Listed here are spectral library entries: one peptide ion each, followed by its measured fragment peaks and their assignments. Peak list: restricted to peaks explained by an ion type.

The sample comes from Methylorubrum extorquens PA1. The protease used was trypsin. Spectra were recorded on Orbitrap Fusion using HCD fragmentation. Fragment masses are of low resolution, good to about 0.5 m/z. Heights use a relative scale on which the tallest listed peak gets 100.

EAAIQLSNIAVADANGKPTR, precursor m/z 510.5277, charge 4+
{175.0, 26} [y1],
{336.9, 14} [y6 2+],
{372.3, 31} [y7 2+],
{465.3, 39} [y9 2+],
{472.2, 16} [y14 3+],
{514.9, 25} [y10 2+],
{550.5, 61} [y11 2+],
{558.4, 100} [y5],
{559.4, 33} [y5 isotope],
{606.9, 18} [y12 2+],
{609.3, 13} [b6-NH3],
{626.5, 22} [b6],
{929.6, 18} [y9]
Confidence in the match: firm, 99%

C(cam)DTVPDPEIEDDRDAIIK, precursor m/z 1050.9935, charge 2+
{147.3, 25} [y1],
{276.0, 48} [b2],
{359.1, 100} [b3-H2O],
{373.2, 27} [y3],
{377.2, 58} [b3],
{458.1, 91} [b4-H2O],
{476.2, 22} [b4],
{707.5, 46} [y12 2+],
{813.6, 95} [y14 2+],
{913.4, 34} [y16 2+],
{1042.5, 44} [precursor-H2O 2+],
{1413.8, 62} [y12],
{1414.9, 28} [y12 isotope],
{1625.8, 31} [y14]
Confidence in the match: firm, 99%

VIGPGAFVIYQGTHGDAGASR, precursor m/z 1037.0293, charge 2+
{461.3, 20} [y5],
{529.0, 10} [y11 2+],
{576.3, 5} [y6],
{614.5, 7} [a7],
{624.3, 5} [b7-H2O],
{633.4, 10} [y7],
{642.4, 9} [b7],
{741.7, 10} [b8],
{790.2, 13} [y15 2+],
{854.7, 5} [b9],
{902.4, 17} [y18 2+],
{928.5, 17} [y10],
{931.1, 100} [y19 2+],
{987.5, 15} [y20 2+],
{1056.4, 7} [y11],
{1219.6, 26} [y12],
{1220.7, 9} [y12 isotope],
{1332.8, 17} [y13],
{1333.8, 7} [y13 isotope],
{1431.7, 9} [y14],
{1432.8, 7} [y14 isotope],
{1578.9, 10} [y15],
{1613.0, 6} [b16]
Confidence in the match: firm, 99%

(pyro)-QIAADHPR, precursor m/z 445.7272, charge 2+
{110.2, 7} [immonium H],
{157.1, 9} [y1-H2O],
{175.1, 59} [y1],
{197.1, 83} [a2],
{225.1, 23} [b2],
{255.1, 11} [y2-NH3],
{268.1, 15} [a3],
{272.1, 88} [y2],
{296.2, 35} [b3],
{298.1, 24} [y5 2+],
{333.6, 59} [y6 2+],
{367.2, 22} [b4],
{368.1, 7} [b4 isotope],
{409.2, 100} [y3],
{410.3, 9} [y3 isotope],
{524.2, 56} [y4],
{525.3, 16} [y4 isotope],
{595.4, 40} [y5],
{666.4, 51} [y6]
Confidence in the match: firm, 99%

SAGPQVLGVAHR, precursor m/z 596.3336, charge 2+
{131.1, 7} [a2],
{175.2, 20} [y1],
{216.1, 7} [b3],
{285.1, 6} [a4],
{312.1, 13} [y2],
{365.2, 10} [y3-H2O],
{366.2, 10} [y3-NH3],
{383.2, 28} [y3],
{424.2, 6} [b5-NH3],
{441.3, 9} [b5],
{482.2, 12} [y4],
{488.9, 62} [y9 2+],
{512.3, 7} [a6],
{517.4, 50} [y10 2+],
{522.4, 9} [b6-H2O or y5-NH3],
{539.3, 96} [y5],
{553.1, 17} [y11 2+],
{587.2, 16} [precursor-H2O 2+],
{635.3, 9} [b7-H2O or y6-NH3],
{652.4, 100} [y6],
{751.6, 41} [y7],
{752.5, 14} [y7 isotope],
{879.7, 8} [y8]
Confidence in the match: firm, 99%